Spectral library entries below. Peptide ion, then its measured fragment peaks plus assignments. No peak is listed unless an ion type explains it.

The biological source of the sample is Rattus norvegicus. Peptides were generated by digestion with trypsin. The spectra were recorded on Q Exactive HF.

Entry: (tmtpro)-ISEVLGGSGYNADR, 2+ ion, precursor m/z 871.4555
mz: 136.076, int: 2 = Imm-Y
mz: 175.119, int: 14 = y1
mz: 305.214, int: 4 = whole tag
mz: 390.304, int: 5 = a1
mz: 418.298, int: 10 = b1
mz: 458.199, int: 2 = y4-NH3
mz: 505.331, int: 2 = b2
mz: 634.373, int: 7 = b3
mz: 695.311, int: 1 = y6
mz: 705.447, int: 1 = a4
mz: 733.442, int: 8 = b4
mz: 839.364, int: 2 = y8
mz: 846.526, int: 6 = b5
mz: 896.385, int: 9 = y9
mz: 903.547, int: 2 = b6
mz: 960.569, int: 2 = b7
mz: 1009.470, int: 8 = y10
mz: 1104.623, int: 1 = b9
mz: 1108.539, int: 8 = y11
mz: 1237.581, int: 3 = y12
mz: 1324.614, int: 19 = y13
mz: 1741.903, int: 100 = p
Match confidence: confident, 99%

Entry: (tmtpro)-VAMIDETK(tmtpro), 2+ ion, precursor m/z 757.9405
mz: 305.214, int: 14 = whole tag
mz: 376.288, int: 12 = a1
mz: 404.283, int: 28 = b1
mz: 451.320, int: 15 = y1
mz: 475.320, int: 18 = b2
mz: 552.368, int: 12 = y2
mz: 578.366, int: 3 = a3
mz: 606.361, int: 22 = b3
mz: 663.400, int: 4 = y3-H2O
mz: 681.410, int: 17 = y3
mz: 719.445, int: 13 = b4
mz: 796.437, int: 19 = y4
mz: 834.471, int: 22 = b5
mz: 909.521, int: 10 = y5
mz: 963.514, int: 12 = b6
mz: 1040.562, int: 10 = y6
mz: 1064.562, int: 7 = b7
mz: 1111.599, int: 22 = y7
mz: 1514.874, int: 100 = p
Match confidence: confident, 99%

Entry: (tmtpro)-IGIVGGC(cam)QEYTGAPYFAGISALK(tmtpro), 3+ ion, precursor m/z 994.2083
mz: 136.076, int: 21 = Imm-Y
mz: 233.128, int: 27 = internal-PY-CO
mz: 258.108, int: 10 = internal-QE
mz: 261.123, int: 31 = internal-PY
mz: 408.192, int: 23 = internal-PYF
mz: 418.298, int: 20 = b1
mz: 451.320, int: 59 = y1
mz: 475.320, int: 10 = b2
mz: 479.229, int: 11 = internal-APYF
mz: 536.250, int: 16 = internal-PYFAG
mz: 560.409, int: 7 = a3
mz: 564.404, int: 54 = y2
mz: 588.404, int: 50 = b3
mz: 635.441, int: 37 = y3
mz: 649.334, int: 7 = internal-PYFAGI
mz: 687.472, int: 85 = b4
mz: 722.473, int: 100 = y4
mz: 744.494, int: 28 = b5
mz: 801.515, int: 36 = b6
mz: 835.557, int: 15 = y5
mz: 892.578, int: 54 = y6
mz: 933.550, int: 6 = a7
mz: 961.545, int: 37 = b7
mz: 963.616, int: 30 = y7
mz: 1089.604, int: 26 = b8
mz: 1110.684, int: 16 = y8
mz: 1218.647, int: 99 = b9
mz: 1370.800, int: 52 = y10
mz: 1381.711, int: 20 = b10
mz: 1464.746, int: 11 = b11-H2O
mz: 1482.757, int: 19 = b11
mz: 1521.768, int: 19 = b12-H2O
mz: 1539.779, int: 21 = b12
mz: 1582.820, int: 8 = a13
mz: 1592.803, int: 9 = b13-H2O
mz: 1610.816, int: 47 = b13
Match confidence: confident, 99%

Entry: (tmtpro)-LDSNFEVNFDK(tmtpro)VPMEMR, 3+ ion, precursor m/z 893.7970
mz: 120.081, int: 36 = Imm-F
mz: 175.119, int: 28 = y1
mz: 305.215, int: 24 = whole tag
mz: 306.160, int: 42 = y2
mz: 418.299, int: 27 = b1
mz: 533.326, int: 41 = b2
mz: 663.295, int: 100 = y5
mz: 734.398, int: 40 = b4
mz: 762.365, int: 20 = y6
mz: 881.469, int: 25 = b5
mz: 1010.511, int: 43 = b6
mz: 1109.584, int: 17 = b7
mz: 1194.666, int: 65 = y7
mz: 1223.613, int: 18 = b8
mz: 1309.695, int: 17 = y8
mz: 1456.760, int: 30 = y9
mz: 1485.719, int: 24 = b10
mz: 1570.805, int: 46 = y10
mz: 1669.874, int: 34 = y11
mz: 1918.023, int: 28 = b11
mz: 2017.093, int: 28 = b12
mz: 2262.084, int: 16 = y16
Match confidence: confident, 99%

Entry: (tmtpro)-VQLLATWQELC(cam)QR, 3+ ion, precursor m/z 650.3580
mz: 159.092, int: 41 = Imm-W
mz: 175.119, int: 11 = y1
mz: 303.177, int: 6 = y2
mz: 305.214, int: 6 = whole tag
mz: 404.283, int: 27 = b1
mz: 446.181, int: 5 = y3-NH3
mz: 463.208, int: 16 = y3
mz: 532.341, int: 68 = b2
mz: 576.292, int: 23 = y4
mz: 617.430, int: 8 = a3
mz: 645.425, int: 100 = b3
mz: 705.335, int: 42 = y5
mz: 758.509, int: 39 = b4
mz: 815.383, int: 8 = y6-H2O
mz: 816.367, int: 20 = y6-NH3
mz: 829.546, int: 23 = b5
mz: 833.393, int: 57 = y6
mz: 912.583, int: 16 = b6-H2O
mz: 930.594, int: 15 = b6
mz: 1019.472, int: 30 = y7
mz: 1098.662, int: 6 = b7-H2O
mz: 1120.521, int: 25 = y8
mz: 1173.545, int: 9 = y9-H2O
mz: 1191.557, int: 22 = y9
Match confidence: confident, 99%